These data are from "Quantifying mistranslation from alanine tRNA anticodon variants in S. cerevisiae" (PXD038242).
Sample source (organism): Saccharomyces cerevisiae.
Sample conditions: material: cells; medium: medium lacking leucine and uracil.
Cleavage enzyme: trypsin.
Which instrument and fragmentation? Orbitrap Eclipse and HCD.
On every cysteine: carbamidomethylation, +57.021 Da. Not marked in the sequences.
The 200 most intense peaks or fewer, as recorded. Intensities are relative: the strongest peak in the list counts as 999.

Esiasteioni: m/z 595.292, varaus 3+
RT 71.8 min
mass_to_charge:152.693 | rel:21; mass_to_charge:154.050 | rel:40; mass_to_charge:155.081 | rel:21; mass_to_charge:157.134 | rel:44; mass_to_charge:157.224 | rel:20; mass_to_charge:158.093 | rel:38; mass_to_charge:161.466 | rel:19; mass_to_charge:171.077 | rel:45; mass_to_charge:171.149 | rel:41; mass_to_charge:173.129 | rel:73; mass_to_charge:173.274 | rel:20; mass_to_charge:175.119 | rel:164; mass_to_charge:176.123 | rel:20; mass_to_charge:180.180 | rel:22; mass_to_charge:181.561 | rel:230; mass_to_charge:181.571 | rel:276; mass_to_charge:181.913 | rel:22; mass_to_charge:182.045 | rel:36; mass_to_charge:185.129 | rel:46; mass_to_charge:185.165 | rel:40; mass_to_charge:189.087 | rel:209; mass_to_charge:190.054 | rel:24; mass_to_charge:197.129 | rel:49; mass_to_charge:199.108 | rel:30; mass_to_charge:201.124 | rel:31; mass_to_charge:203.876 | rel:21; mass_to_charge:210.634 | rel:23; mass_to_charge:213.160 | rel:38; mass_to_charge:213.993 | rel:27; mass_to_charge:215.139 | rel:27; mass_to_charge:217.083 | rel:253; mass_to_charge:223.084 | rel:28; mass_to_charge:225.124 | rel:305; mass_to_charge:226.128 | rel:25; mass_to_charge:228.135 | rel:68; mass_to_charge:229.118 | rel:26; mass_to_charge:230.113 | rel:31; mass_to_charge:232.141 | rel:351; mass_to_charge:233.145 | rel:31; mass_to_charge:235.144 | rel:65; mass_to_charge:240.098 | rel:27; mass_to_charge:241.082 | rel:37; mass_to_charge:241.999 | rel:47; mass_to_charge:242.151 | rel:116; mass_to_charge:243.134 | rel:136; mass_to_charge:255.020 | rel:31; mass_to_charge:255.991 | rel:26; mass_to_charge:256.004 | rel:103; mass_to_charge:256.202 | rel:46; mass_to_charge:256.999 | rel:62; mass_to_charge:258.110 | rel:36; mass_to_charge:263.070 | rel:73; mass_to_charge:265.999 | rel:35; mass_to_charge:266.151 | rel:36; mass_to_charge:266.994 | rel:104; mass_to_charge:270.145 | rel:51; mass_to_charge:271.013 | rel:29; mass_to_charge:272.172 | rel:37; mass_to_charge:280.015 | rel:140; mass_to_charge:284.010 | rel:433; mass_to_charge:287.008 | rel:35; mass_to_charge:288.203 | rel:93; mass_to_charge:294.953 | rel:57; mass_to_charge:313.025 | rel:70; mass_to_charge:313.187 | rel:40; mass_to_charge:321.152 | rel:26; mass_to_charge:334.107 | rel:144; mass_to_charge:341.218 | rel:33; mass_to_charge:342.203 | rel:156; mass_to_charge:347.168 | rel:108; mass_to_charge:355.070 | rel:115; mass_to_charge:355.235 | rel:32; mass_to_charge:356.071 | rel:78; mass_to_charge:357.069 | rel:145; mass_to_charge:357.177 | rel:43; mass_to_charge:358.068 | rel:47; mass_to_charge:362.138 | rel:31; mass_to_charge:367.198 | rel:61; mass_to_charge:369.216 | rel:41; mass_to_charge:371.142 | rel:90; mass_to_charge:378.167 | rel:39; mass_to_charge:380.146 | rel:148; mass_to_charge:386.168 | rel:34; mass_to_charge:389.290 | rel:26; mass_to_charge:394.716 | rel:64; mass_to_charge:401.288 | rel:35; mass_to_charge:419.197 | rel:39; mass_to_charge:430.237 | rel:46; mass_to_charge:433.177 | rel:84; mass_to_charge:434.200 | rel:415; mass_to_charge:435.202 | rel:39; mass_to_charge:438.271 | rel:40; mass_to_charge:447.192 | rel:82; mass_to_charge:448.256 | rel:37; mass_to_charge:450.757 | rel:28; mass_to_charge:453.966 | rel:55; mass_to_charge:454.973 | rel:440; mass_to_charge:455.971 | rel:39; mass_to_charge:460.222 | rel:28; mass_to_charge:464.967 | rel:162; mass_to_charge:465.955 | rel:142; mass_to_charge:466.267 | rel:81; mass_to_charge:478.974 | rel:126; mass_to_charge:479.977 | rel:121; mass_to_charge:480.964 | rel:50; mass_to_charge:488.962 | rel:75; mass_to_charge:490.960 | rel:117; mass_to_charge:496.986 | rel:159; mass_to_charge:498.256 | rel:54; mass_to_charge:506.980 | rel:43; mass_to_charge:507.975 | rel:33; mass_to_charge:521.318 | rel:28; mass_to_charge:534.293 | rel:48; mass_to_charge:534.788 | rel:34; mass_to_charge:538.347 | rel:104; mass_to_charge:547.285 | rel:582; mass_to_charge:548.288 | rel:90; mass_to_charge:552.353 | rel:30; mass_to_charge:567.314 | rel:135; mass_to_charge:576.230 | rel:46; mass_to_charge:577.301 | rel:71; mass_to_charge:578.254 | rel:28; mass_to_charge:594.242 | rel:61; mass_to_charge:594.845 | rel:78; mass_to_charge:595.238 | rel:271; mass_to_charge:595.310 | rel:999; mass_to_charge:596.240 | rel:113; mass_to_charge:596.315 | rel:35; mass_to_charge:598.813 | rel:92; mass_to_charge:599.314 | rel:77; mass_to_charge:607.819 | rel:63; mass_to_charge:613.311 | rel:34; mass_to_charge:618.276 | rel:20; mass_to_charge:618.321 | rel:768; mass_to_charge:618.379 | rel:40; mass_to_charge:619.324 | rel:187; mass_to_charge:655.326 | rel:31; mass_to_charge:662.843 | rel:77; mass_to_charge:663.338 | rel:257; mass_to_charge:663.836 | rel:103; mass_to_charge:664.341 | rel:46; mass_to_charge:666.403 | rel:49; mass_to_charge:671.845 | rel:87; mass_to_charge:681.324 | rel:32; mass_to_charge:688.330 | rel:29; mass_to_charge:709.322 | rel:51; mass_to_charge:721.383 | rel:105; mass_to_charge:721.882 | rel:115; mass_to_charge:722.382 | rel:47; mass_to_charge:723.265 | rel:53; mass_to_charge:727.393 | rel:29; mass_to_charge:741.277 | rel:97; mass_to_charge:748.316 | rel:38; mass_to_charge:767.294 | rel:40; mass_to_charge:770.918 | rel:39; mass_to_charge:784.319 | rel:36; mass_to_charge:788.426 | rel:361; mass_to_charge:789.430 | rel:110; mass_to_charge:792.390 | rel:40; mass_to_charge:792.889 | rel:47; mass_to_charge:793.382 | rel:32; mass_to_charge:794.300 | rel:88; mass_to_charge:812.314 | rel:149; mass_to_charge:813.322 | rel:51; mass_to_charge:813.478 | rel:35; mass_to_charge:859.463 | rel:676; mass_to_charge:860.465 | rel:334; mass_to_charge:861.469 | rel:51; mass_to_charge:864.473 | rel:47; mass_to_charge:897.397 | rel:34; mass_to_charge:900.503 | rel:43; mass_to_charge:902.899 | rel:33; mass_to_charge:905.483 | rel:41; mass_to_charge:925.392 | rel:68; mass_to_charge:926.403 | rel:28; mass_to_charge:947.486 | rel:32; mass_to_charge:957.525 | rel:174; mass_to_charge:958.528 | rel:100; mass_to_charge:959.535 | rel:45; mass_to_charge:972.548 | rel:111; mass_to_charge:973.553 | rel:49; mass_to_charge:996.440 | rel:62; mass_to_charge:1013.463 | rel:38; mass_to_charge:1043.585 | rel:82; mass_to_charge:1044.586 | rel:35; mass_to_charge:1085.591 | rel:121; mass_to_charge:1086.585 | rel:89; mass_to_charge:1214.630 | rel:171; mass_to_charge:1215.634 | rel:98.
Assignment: SEYVDM(ox)AIAK(ac)ALSDGR (99%)
Modifications: oxidation on M6 and acetylation on K10 | Monoisotopic mass: 1782.8458 Da | Bonds covered: 12 of 15 | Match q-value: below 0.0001 | From protein: DNA-directed RNA polymerase I subunit RPA190 (RPA190, P10964) | Protein positions: 186-201 | Species: Saccharomyces cerevisiae
Fragment matches:
175.119 y1
232.141 y2
347.168 y3
434.200 y4
547.285 y5
618.321 y6
788.426 y7
394.716 y7²⁺
859.463 y8
430.237 y8²⁺
972.548 y9
1043.585 y10
217.083 b2
380.146 b3
741.277 b6
812.314 b7
925.392 b8
996.440 b9
158.093 y1-NH3
362.138 b3-H2O
576.230 b5-H2O
723.265 b6-H2O
748.316 b7-CH4SO
794.300 b7-H2O
189.087 a2
784.319 a7
897.397 a8
313.187 internal AK(ac)A
334.107 internal DM(ox)A
355.235 internal IAK(ac)
378.167 internal YVD
433.177 internal VDM(ox)A
447.192 internal DM(ox)AI
176.123 y1 M+1
233.145 y2 M+1
435.202 y4 M+1
548.288 y5 M+1
619.324 y6 M+1
789.430 y7 M+1
813.322 b7 M+1
860.465 y8 M+1
861.469 y8 M+2
926.403 b8 M+1
973.553 y9 M+1
1044.586 y10 M+1